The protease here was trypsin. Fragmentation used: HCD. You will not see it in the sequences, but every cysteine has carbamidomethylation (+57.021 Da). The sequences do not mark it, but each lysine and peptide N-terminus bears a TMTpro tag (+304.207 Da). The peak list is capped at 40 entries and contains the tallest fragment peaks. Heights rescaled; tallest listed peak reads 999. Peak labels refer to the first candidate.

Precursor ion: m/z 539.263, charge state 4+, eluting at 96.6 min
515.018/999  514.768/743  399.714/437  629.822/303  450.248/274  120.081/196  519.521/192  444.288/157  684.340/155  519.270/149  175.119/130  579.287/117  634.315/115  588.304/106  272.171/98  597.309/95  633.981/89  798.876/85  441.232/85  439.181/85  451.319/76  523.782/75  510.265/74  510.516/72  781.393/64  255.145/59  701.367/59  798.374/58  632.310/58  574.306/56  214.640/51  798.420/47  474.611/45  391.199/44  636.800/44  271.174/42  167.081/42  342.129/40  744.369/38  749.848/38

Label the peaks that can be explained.
y1 175.119; y2 272.171; y3^2+ 214.640; y6 701.367; y7 798.420; y7^2+ 399.714; b5^2+ 450.248; b6^2+ 523.782; b7^2+ 588.304; y2-NH3 255.145; y5-NH3 597.309; y6-NH3 684.340; y7-NH3 781.393; y7-NH3^2+ 391.199; y8-H3PO4^2+ 441.232; y10-H3PO4^2+ 579.287; y11-H3PO4^2+ 636.800; y13-H3PO4^2+ 749.848; y14-H3PO4^2+ 798.374; b2-NH3^2+ 271.174; b8-H3PO4^2+ 629.822; precursor-H3PO4^4+ 514.768; int PED 342.129; int PPED 439.181; F immonium 120.081; precursor-H3PO4^4+ isotope 515.018; y14-H3PO4^2+ isotope 798.876

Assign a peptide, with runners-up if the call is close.
RPPEDFET(ph)PSGERPR
Assignment confidence: near certain, 99%

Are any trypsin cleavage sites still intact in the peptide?
No missed sites.

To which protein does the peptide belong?
General transcription factor 3C polypeptide 2 (GTF3C2, Q8WUA4), residues 170 to 184.

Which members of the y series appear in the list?
y1, y2, y3, y6 and y7.

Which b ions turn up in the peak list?
b5, b6 and b7.